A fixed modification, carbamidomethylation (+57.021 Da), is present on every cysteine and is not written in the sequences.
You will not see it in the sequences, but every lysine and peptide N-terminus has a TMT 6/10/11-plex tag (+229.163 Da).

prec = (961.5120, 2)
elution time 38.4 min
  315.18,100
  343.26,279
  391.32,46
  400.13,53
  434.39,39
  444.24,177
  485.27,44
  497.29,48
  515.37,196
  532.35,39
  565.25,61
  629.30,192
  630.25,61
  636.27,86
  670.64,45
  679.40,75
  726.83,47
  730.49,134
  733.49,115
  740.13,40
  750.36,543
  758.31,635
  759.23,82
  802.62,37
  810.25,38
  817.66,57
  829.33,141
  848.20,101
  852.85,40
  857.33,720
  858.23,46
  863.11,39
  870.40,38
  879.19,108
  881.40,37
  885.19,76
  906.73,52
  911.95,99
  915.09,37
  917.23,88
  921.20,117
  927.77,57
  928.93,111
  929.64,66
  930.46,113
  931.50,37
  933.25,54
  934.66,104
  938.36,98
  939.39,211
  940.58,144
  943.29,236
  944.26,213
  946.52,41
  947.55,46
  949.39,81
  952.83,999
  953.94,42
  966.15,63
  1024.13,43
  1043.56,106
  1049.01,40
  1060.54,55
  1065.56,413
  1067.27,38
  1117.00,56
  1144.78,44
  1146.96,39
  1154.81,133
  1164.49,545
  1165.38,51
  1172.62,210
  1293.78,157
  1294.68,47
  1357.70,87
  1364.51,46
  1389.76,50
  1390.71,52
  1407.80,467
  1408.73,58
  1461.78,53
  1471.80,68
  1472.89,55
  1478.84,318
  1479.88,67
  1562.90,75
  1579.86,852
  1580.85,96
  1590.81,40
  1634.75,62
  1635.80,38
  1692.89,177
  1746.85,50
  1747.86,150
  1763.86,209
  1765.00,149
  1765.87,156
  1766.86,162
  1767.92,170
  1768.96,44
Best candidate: ITANEVVSENANYLR [almost certain, 99%]
Chemical formula: C80[13C]4H137N22[15N]O28; Calculated mass: 1921.0108 Da; Error: -0.7 ppm; Intensity explained: 68%; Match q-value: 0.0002; From protein: Inositol hexakisphosphate and diphosphoinositol-pentakisphosphate kinase 2 (Ppip5k2, Q6ZQB6); Position in protein: 975-989
Annotated peaks: 315.18 is a1, 343.26 is b1, 444.24 is b2, 497.29 is b3-H2O, 515.37 is b3, 565.25 is y4, 629.30 is b4, 630.25 is b4 isotope, 636.27 is y5, 730.49 is a5, 733.49 is y6-NH3, 750.36 is y6, 758.31 is b5, 759.23 is b5 isotope, 857.33 is b6, 858.23 is b6 isotope, 879.19 is y7, 939.39 is b7-NH3, 940.58 is b7-NH3 isotope, 949.39 is y8-NH3, 952.83 is p-H2O++, 1043.56 is b8, 1065.56 is y9, 1154.81 is b9-H2O, 1164.49 is y10, 1165.38 is y10 isotope, 1172.62 is b9, 1293.78 is y11, 1294.68 is y11 isotope, 1357.70 is b11, 1389.76 is y12-H2O, 1390.71 is y12-NH3, 1407.80 is y12, 1408.73 is y12 isotope, 1461.78 is y13-NH3, 1471.80 is b12, 1472.89 is b12 isotope, 1478.84 is y13, 1479.88 is y13 isotope, 1579.86 is y14, 1580.85 is y14 isotope, 1634.75 is b13, 1635.80 is b13 isotope, 1747.86 is b14

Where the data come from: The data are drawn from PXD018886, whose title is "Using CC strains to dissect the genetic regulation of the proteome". Organism of origin: Mus musculus. Sample details: material: liver; strain: Collaborative Cross inbred strains (mixed); mixed: 10 Collaborative Cross mice of both sexes plus pooled reference channel. Protein digestion was performed with trypsin. Note that the data were acquired on Orbitrap Fusion Lumos with CID fragmentation. MS2 resolution: low (0.5 m/z tolerance).